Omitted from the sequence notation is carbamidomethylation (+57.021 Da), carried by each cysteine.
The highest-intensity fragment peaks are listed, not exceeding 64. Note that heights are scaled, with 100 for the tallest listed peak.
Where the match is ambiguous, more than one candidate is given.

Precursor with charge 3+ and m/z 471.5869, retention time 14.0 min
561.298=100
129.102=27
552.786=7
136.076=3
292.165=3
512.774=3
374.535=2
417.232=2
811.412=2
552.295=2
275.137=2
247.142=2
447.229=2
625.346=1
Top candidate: YKPGRHNLGNTR, probability 0.90
Elemental formula: C60H97N23O17
Bond coverage: 5 of 11
Source protein: Myeloid leukemia factor 1 (MLF1, P58340)
Location: 206-217
Species: Homo sapiens
Measured neutral mass: 1411.739 Da
Order taken from the database: G4-R5, H6-L8, G9-R12
Matched peaks: imm(Y) (136.076), b2-NH3 (275.137), b2 (292.165), y10^3 (374.535), y11^3 (417.232), y4 (447.229), y9^2 (512.774), y10-H2O^2 (552.295), y10-NH3^2 (552.786), y10^2 (561.298), y11^2 (625.346), y7 (811.412)

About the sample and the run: Taxonomy: Homo sapiens. The digesting enzyme was trypsin. Precursor fragmentation: HCD.